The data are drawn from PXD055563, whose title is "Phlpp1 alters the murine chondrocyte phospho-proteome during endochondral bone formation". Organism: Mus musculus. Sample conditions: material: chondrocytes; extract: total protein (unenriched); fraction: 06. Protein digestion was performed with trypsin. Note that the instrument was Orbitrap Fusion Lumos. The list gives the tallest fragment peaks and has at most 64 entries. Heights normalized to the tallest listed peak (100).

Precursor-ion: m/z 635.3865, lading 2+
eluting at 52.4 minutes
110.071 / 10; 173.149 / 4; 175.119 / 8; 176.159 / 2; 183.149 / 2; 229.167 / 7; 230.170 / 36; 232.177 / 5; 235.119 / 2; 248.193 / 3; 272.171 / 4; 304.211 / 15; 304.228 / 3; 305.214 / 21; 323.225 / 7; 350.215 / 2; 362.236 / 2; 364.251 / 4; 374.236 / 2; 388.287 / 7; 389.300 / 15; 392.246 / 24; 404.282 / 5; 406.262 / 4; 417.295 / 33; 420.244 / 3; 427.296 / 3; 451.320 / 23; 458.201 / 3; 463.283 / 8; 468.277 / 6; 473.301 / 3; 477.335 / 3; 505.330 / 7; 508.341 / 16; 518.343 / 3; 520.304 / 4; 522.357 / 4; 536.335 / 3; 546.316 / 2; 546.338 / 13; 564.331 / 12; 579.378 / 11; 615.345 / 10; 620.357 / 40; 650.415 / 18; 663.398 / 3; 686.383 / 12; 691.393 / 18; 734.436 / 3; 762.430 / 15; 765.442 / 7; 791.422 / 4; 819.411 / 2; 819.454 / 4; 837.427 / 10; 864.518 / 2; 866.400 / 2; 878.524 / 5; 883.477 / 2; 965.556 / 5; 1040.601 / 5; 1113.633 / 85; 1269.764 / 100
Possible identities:
- (tmtpro)-SLDAAGK(tmtpro) 99%
Molecular formula: C43[13C]14H98N10[15N]4O17 | Monoisotopic mass: 1268.7585 Da | Mass error: -0.1 ppm | From protein: Deoxynucleoside triphosphate triphosphohydrolase SAMHD1 (Samhd1, Q60710) | Location: 603-609 | Precursor neutral mass: 1268.758 Da | Order taken from the database: none
Marked peaks:
305.214,whole tag
364.251,a1
392.246,b1
451.320,y1
477.335,a2
505.330,b2
508.341,y2
579.378,y3
620.357,b3
650.415,y4
663.398,a4
691.393,b4
734.436,a5
762.430,b5
765.442,y5
819.454,b6
878.524,y6
1269.764,p